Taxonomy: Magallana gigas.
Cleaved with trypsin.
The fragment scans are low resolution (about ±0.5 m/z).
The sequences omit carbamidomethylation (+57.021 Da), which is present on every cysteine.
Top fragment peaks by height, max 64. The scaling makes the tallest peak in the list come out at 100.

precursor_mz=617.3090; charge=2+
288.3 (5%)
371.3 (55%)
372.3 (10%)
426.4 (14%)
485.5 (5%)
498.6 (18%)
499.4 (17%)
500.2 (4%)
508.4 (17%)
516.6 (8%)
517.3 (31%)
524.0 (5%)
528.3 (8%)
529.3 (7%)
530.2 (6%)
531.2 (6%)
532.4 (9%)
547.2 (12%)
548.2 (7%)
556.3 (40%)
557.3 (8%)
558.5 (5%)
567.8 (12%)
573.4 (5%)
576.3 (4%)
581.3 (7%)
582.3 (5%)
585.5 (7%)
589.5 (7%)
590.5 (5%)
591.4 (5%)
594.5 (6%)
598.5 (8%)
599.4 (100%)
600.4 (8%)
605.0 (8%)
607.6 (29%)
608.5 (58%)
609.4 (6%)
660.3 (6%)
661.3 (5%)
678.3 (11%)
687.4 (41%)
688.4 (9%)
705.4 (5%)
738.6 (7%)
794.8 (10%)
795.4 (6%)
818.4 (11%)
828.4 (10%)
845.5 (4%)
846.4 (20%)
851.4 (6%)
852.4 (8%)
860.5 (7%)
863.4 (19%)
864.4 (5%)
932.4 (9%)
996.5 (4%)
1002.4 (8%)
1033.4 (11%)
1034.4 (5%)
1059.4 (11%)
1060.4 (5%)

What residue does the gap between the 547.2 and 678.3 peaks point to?
The observed gap, 131.1, agrees with the residue mass of methionine (M), 131.0.

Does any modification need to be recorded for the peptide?
None to report.

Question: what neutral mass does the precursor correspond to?
1232.603 Da, found by subtracting 1.00728 from the m/z and multiplying the difference by 2.

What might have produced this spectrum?
VTTNMMGQPVR, probability 99%

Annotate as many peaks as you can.
371.3 (y(3)); 372.3 (y(3) iso1); 508.4 (y(9)-H2O^2); 517.3 (y(9)^2); 547.2 (b(5)); 556.3 (y(5)); 557.3 (y(5) iso1); 567.8 (y(10)^2); 608.5 (precursor-H2O^2); 660.3 (b(6)-H2O); 678.3 (b(6)); 687.4 (y(6)); 688.4 (y(6) iso1); 818.4 (y(7)); 845.5 (b(8)-H2O); 846.4 (b(8)-NH3); 863.4 (b(8)); 864.4 (b(8) iso1); 932.4 (y(8)); 1033.4 (y(9)); 1034.4 (y(9) iso1); 1059.4 (b(10)); 1060.4 (b(10) iso1)